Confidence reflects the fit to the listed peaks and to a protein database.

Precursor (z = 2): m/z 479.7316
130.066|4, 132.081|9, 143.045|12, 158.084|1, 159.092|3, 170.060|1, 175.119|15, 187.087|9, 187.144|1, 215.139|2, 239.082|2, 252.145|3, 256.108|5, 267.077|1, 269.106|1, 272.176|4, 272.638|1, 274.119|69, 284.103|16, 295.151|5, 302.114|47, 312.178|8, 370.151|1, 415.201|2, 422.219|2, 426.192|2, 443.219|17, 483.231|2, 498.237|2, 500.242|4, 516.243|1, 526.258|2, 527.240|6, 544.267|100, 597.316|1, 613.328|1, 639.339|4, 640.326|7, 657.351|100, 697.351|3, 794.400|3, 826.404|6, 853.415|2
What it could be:
1) DWITMHR (secure)
Modified residues: none; Calculated monoisotopic mass: 957.4491 Da; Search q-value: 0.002; Organism: Trichoplusia ni; Observed mass: 957.449 Da
Fragment matches:
* 175.119 = y1
* 312.178 = y2
* 443.219 = y3
* 544.267 = y4
* 272.638 = y4^2+
* 657.351 = y5
* 422.219 = y6^2+
* 302.114 = b2
* 415.201 = b3
* 516.243 = b4
* 295.151 = y2-NH3
* 426.192 = y3-NH3
* 526.258 = y4-H2O
* 527.240 = y4-NH3
* 639.339 = y5-H2O
* 640.326 = y5-NH3
* 826.404 = y6-NH3
* 284.103 = b2-H2O
* 498.237 = b4-H2O
* 274.119 = a2
* 187.144 = int. IT-CO
* 215.139 = int. IT
* 269.106 = int. MH
* 159.092 = Imm-W

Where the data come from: Species listed for the study: Spodoptera frugiperda and Trichoplusia ni. The sample: strain: High Five; material: cells; extract: tryptic peptides, high pH reversed-phase prefractionated; method: MaxQuant Andromeda peak list, HCD FTMS. Proteolytic enzyme: trypsin. Note that fragments of known charge are reported as if singly charged.